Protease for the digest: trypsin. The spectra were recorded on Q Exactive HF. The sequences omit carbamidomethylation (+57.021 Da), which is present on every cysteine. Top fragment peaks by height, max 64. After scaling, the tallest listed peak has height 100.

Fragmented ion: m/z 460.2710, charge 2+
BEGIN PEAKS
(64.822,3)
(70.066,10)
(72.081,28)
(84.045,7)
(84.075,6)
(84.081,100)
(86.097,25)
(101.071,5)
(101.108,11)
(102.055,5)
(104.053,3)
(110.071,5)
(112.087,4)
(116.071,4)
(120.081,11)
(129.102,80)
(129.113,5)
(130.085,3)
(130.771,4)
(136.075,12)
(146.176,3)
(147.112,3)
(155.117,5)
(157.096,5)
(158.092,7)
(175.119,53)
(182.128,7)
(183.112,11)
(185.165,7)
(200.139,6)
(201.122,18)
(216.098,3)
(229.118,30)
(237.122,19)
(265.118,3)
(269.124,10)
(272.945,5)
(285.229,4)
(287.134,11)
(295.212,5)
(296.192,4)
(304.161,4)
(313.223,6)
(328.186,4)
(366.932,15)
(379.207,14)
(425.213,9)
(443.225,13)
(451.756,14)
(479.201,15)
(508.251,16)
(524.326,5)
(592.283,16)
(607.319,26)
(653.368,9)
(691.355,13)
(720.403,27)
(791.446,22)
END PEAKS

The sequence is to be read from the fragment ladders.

Precursor m/z 460.2710, charge 2+, neutral mass 918.527 Da.

The y series is read from the C-terminus and starts from water plus a proton (19.018):
y1 175.119: +156.101 = R
y3 379.207: +204.088 = a gap, perhaps F + G
y4 508.251: +129.044 = E
y5 607.319: +99.068 = V
y6 720.403: +113.084 = L/I
y7 791.446: +71.043 = A
What is left from the last y ion to MH+: 128.09 = K

For the b series, read from the N-terminus and start from a proton (1.007):
b2 200.139: +199.132 = a gap, perhaps A + K
b3 313.223: +113.084 = L/I

That gives KALVE[204.088]R; these steps do not settle the rest. Any L could be I.

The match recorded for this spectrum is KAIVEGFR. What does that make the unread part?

GF accounts for the 204.088 gap (calc. 204.090).
Total: 918.529 Da calculated, 918.527 Da from the precursor.

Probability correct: 95%
Peaks accounted for:
72.081 → imm. V
84.045 → imm. E-H2O
84.081 → imm. K-NH3
86.097 → imm. L/I
101.108 → a1
102.055 → imm. E
112.087 → imm. R-NH3
120.081 → imm. F
129.113 → imm. R
158.092 → y1-NH3
175.119 → y1
182.128 → b2-H2O
183.112 → b2-NH3
200.139 → b2
285.229 → a3
295.212 → b3-H2O
304.161 → y5++
313.223 → b3
379.207 → y3
451.756 → prec-NH3++
508.251 → y4
607.319 → y5
720.403 → y6
791.446 → y7